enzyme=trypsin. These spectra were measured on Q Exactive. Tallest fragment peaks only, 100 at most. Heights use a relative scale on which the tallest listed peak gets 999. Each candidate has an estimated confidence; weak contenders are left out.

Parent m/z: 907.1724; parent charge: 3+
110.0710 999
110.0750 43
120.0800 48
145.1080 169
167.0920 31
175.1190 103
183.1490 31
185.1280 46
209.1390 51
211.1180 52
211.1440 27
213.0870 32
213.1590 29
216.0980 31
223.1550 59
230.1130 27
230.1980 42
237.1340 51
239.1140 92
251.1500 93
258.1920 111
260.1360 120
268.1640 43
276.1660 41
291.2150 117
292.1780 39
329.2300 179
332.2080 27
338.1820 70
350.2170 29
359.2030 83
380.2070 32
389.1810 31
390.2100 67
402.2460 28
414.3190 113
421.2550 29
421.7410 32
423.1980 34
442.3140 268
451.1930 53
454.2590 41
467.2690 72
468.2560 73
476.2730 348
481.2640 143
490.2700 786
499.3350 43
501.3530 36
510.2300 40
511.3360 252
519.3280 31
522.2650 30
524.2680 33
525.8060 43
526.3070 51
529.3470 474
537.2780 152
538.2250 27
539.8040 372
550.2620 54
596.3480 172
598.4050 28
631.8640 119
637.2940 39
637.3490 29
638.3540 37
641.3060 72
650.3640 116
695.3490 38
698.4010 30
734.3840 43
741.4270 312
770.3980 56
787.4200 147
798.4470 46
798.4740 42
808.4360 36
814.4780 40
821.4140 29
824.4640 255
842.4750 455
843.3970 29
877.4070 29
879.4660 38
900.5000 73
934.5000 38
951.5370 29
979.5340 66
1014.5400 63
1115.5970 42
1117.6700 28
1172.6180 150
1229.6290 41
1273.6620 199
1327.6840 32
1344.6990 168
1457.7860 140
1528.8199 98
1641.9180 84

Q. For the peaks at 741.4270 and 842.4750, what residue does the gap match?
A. The residue matching the gap of 101.0480 is threonine (T), residue mass 101.0477.

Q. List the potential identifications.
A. [iTRAQ4plex]-LALSPDTHVLALATGTNIHLFNTR
Posterior probability: 99%

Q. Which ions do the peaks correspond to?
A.
110.0710,immonium H
120.0800,immonium F
145.1080,whole tag
175.1190,y1
185.1280,int AL
209.1390,int HV-CO
211.1180,int TH-CO
213.0870,int PD
213.1590,int VL
216.0980,int TN
223.1550,int IH-CO
230.1130,int ATG
230.1980,a1
237.1340,int HV
239.1140,int TH
251.1500,int IH
258.1920,b1
260.1360,y4-H2O++
276.1660,y2
329.2300,b2
338.1820,int THV
350.2170,int HVL
390.2100,y3
414.3190,a3
421.2550,int HVLA
442.3140,b3
451.1930,int PDTH
481.2640,b8-H2O++
490.2700,b8++
501.3530,a4
511.3360,b4-H2O
529.3470,b4
537.2780,y4
539.8040,b9++
550.2620,int PDTHV
596.3480,b10++
631.8640,b11++
650.3640,y5
741.4270,b6
770.3980,y6-NH3
787.4200,y6
814.4780,a7
824.4640,b7-H2O
842.4750,b7
900.5000,y7
951.5370,a8
979.5340,b8
1014.5400,y8
1115.5970,y9
1172.6180,y10
1273.6620,y11
1327.6840,y12-NH3
1344.6990,y12
1457.7860,y13
1528.8199,y14
1641.9180,y15

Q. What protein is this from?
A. Transducin beta-like protein 2 (Tbl2, Q9R099), residues 332 to 355.

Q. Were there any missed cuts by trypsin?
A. Missed cleavages: none.